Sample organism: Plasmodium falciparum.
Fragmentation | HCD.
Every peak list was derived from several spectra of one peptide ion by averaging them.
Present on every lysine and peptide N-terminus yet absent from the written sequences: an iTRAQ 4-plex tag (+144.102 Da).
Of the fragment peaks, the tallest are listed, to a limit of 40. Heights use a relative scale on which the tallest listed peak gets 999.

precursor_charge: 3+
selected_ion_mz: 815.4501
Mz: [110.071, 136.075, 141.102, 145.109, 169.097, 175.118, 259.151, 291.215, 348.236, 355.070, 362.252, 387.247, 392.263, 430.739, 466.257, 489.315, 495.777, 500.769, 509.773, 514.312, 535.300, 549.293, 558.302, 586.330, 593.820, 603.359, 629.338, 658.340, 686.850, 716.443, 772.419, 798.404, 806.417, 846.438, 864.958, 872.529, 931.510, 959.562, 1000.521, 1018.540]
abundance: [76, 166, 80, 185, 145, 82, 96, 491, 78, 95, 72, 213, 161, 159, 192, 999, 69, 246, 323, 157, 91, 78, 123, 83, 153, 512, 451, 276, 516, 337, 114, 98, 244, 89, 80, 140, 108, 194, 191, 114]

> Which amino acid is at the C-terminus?
Lysine (K).

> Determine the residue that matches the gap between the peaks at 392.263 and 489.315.
The observed gap, 97.052, agrees with the residue mass of proline (P), 97.053.

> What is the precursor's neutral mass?
The calculation (m/z − 1.00728) × 3 returns 2443.328 Da.

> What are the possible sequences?
- GKEQEASPAEGLSGVLNPTK (very high, 99%)

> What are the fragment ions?
y3 489.315, b11^2 686.850, y1 291.215, y5 716.443, b7^2 509.773, b10^2 658.340, b7-18^2 500.769, b14-18^2 806.417, y8 959.562, b6^2 466.257, b7-18 1000.521, whole tag 145.109, y2 392.263, b5^2 430.739, b9^2 593.820, internal PA 169.097, y7 872.529, b8^2 558.302, b7 1018.540, b6 931.510, internal PA-28 141.102, b15^2 864.958, b8-18^2 549.293

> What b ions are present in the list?
b5, b6, b7, b8, b9, b10, b11 and b15.